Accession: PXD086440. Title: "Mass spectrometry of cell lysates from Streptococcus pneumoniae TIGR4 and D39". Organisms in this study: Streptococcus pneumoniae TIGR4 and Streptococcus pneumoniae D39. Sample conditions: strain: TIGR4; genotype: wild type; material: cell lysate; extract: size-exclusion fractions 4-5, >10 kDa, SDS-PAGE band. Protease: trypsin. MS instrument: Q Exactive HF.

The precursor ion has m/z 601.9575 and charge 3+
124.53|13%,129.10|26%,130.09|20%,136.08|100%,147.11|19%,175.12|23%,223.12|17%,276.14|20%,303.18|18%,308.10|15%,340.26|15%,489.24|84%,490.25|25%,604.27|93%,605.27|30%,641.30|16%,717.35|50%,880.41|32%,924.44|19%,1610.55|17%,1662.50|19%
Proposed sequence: TTM[+15.9949]KYPSVYLDGEGAR (99%)
Monoisotopic mass: 1802.8509 Da; Share of listed intensity explained: 69%; Cleavages seen: 8 of 15; Source protein: FeS assembly protein SufB (sufB, A0A0H2ZM29); Residues: 300-315; Organism: Streptococcus pneumoniae; Neutral mass: 1802.851 Da; Order taken from the database: T1-Y5, P6-S7, G12-E13, G14-A15
Peaks accounted for:
136.08 Y immonium
175.12 y1
303.18 y3
489.24 y5
490.25 y9++
604.27 y6
641.30 b5
717.35 y7
880.41 y8
924.44 b8